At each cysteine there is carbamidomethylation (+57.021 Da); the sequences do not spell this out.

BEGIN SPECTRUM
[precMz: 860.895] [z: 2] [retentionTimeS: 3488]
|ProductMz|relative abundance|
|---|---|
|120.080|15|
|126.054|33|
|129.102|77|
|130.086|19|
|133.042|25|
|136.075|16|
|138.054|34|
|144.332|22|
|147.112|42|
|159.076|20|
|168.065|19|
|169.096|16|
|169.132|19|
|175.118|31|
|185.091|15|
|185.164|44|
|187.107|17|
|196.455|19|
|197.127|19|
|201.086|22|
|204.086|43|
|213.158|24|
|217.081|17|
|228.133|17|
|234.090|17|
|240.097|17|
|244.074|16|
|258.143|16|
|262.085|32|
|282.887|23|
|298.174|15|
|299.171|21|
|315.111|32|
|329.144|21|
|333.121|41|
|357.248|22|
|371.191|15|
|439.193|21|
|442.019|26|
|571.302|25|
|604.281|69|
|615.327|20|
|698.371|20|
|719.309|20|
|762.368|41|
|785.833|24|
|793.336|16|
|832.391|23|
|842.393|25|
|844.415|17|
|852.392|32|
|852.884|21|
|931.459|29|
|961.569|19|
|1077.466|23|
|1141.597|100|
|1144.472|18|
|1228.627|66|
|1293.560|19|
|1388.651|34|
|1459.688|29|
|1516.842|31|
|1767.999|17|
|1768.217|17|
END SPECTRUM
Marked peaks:
y1 +R	175.118
y4 +HYE	604.281
y5 +D	719.309
y6 +L	832.391
y7 +V	931.459
y9 +PI	1141.597
y9^2	571.302
y10 +S	1228.627
y11 +C	1388.651
y12 +A	1459.688
b2 +CT	262.085
b3 +A	333.121
b2-18	244.074
b3-18	315.111
a1	133.042
a2	234.090
internal SPI	298.174
immonium Y	136.075
Best match: CTACSPIVLDHYER, probability 99%
Modified residues: only the fixed ones; Calculated mass: 1719.7709 Da; Share of listed intensity explained: 36%; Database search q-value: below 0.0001; From protein: Ubiquitin-like modifier-activating enzyme ATG7 (ATG7, A0A671W3V5); Protein positions: 663-676; Neutral mass: 1719.775 Da

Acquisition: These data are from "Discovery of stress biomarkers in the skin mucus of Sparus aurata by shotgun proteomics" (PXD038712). Derived from Sparus aurata. Sample conditions: material: skin mucus; treatment: hypoxia. Digest: trypsin. Measured on Q Exactive.